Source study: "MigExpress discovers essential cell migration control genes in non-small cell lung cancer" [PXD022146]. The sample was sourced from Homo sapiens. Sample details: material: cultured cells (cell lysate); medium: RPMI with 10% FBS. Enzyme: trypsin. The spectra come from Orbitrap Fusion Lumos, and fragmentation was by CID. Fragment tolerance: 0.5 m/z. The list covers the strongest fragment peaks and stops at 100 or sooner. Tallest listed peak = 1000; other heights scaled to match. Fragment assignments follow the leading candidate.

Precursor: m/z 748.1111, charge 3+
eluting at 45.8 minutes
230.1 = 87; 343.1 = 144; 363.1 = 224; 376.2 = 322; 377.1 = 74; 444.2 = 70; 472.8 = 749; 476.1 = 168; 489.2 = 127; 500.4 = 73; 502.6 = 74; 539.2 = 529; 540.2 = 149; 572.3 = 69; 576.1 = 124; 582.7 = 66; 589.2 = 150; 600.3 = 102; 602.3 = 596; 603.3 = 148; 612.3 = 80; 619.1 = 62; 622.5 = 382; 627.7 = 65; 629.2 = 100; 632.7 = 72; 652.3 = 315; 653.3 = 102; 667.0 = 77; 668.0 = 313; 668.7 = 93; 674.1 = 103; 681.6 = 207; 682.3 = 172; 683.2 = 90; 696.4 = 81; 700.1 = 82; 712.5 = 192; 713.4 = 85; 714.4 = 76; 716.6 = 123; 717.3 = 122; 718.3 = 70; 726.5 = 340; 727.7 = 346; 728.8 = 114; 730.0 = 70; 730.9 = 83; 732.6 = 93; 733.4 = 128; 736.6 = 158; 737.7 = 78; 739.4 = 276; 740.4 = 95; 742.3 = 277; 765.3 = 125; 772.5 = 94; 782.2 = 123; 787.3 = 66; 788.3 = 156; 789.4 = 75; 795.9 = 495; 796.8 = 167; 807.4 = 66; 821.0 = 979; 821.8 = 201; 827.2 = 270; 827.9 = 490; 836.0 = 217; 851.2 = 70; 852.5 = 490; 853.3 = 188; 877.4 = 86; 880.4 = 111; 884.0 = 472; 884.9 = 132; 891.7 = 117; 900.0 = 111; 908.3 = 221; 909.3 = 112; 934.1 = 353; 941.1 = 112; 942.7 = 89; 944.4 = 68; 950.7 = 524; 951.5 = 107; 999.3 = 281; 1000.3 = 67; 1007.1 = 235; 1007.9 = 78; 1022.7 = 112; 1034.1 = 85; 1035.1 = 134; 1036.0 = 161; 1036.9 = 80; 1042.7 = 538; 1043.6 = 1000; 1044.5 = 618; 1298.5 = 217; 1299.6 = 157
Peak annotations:
343.1 b1
376.2 y1
377.1 y1 iso1
444.2 b2
472.8 y6++
489.2 y2
572.3 b3
602.3 y3
603.3 y3 iso1
612.3 b4-NH3
622.5 y9++
629.2 b4
717.3 y4
718.3 y4 iso1
727.7 b11++
788.3 y5
789.4 y5 iso1
807.4 y12++
821.0 b13++
836.0 y13++
877.4 b14++
900.0 y14++
934.1 b15++
944.4 y6
950.7 y15++
999.3 b7
1000.3 b7 iso1
1298.5 b10
1299.6 b10 iso1
Sequences that fit:
  [+229.1629]-LTQGLQEALDRADLLK[+229.1629], 0.99
Modifications: a TMT 6/10/11-plex tag on the N-terminus and a TMT 6/10/11-plex tag on K16; Mass error: +0.7 ppm; Backbone bonds with an ion: 11 of 15; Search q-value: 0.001; Species: Homo sapiens; Measured neutral mass: 2241.311 Da; Residues the ladder does not order: L5-E7, A8-D10